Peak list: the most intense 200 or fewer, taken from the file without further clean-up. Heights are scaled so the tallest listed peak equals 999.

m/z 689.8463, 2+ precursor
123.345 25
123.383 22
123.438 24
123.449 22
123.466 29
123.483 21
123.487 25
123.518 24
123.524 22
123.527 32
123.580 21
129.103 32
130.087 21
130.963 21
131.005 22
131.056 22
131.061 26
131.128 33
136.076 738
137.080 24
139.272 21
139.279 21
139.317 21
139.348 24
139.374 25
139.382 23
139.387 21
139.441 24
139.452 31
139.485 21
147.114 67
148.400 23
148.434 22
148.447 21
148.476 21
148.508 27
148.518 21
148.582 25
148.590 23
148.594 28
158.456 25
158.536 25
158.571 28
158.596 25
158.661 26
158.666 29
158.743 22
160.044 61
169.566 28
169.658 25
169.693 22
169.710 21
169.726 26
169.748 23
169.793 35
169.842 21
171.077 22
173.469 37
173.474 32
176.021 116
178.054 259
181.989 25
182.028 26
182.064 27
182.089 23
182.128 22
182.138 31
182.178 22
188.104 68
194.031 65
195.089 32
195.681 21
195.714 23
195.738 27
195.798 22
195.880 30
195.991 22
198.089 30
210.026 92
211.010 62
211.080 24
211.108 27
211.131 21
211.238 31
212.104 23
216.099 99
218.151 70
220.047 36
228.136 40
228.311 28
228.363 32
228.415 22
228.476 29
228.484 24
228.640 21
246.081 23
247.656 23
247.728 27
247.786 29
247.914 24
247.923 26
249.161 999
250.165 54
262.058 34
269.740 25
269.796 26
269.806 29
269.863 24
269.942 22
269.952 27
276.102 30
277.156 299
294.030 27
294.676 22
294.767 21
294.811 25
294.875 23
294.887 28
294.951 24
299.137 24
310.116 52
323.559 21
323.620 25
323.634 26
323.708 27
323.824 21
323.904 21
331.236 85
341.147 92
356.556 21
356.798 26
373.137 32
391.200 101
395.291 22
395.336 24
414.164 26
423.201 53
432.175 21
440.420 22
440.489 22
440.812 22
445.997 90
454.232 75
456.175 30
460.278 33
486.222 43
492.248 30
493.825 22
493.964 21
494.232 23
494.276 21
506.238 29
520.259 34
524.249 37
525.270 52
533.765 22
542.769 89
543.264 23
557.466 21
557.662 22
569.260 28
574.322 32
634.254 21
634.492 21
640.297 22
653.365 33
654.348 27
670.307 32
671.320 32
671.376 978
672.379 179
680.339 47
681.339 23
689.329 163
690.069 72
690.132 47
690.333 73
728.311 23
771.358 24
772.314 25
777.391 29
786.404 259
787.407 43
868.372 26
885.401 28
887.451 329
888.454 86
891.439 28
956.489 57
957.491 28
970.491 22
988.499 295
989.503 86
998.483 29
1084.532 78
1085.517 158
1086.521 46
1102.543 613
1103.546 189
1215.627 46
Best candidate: YLNTTDPNELAK
Certainty: 99%
Modified residues: none
Formula: C60H95N15O22
Calculated mass: 1377.6776 Da
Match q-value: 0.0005
From protein: 3-isopropylmalate dehydratase small subunit (leuD, Q1Q105)
Location: 22-33
Species: Kuenenia stuttgartiensis
Order taken from the database: none
Fragment ions:
y1-H2O: 129.103
y1-NH3: 130.087
Imm-Y: 136.076
Imm-Y+i: 137.080
y1: 147.114
internal-NT-CO: 188.104
internal-NT-H2O: 198.089
internal-PN: 212.104
internal-NT: 216.099
y2: 218.151
internal-LN: 228.136
a2: 249.161
a2+i: 250.165
b2: 277.156
y3: 331.236
internal-PNE: 341.147
b3: 391.200
internal-NTTD: 432.175
internal-PNEL: 454.232
internal-DPNE: 456.175
y4: 460.278
b4: 492.248
internal-PNELA: 525.270
y10-H2O(2+): 542.769
y10-NH3(2+): 543.264
y5: 574.322
y6-H2O: 653.365
y6-NH3: 654.348
y6: 671.376
y6+i: 672.379
y7: 786.404
y7+i: 787.407
y8: 887.451
y8+i: 888.454
y9-H2O: 970.491
y9: 988.499
y9+i: 989.503
y10-H2O: 1084.532
y10-NH3: 1085.517
y10-NH3+i: 1086.521
y10: 1102.543
y10+i: 1103.546
y11: 1215.627

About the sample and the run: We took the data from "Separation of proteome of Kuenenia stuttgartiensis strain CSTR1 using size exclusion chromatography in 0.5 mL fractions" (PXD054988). The sample was taken from Candidatus Kuenenia stuttgartensis. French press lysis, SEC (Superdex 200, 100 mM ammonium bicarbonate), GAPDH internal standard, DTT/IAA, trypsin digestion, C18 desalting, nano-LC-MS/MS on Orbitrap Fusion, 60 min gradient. Proteins were cut into peptides with trypsin. For these measurements the instrument was Orbitrap Fusion and fragmentation was done by HCD.